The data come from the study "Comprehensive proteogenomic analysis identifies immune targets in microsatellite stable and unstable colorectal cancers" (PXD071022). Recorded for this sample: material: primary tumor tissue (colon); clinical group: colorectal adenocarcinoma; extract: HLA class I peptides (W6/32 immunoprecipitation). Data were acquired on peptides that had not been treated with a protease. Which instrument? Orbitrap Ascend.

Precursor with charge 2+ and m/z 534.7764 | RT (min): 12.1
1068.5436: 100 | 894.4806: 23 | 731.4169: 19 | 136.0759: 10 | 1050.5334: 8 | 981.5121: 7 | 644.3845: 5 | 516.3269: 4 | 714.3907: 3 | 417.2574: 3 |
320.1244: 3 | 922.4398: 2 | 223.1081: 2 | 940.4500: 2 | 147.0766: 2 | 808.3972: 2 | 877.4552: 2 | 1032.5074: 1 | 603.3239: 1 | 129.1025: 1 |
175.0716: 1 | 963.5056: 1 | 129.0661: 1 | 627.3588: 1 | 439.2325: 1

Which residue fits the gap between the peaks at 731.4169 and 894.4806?
The gap equals 163.0637 and corresponds to tyrosine (Y), which has a residue mass of 163.0633.

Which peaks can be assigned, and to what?
417.2574: y3 +RNK
516.3269: y4 +V
644.3845: y5 +Q
731.4169: y6 +S
894.4806: y7 +Y
981.5121: y8 +S
175.0716: b2 +SS
808.3972: b7
922.4398: b8 +N
129.1025: y1-H2O
627.3588: y5-NH3
714.3907: y6-NH3
877.4552: y7-NH3
439.2325: y7-NH3²⁺
963.5056: y8-H2O
320.1244: b3-H2O
147.0766: a2
1068.5436: precursor
136.0759: Y immonium

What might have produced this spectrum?
SSYSQVRNK [99%]

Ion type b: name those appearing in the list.
b2, b7 and b8.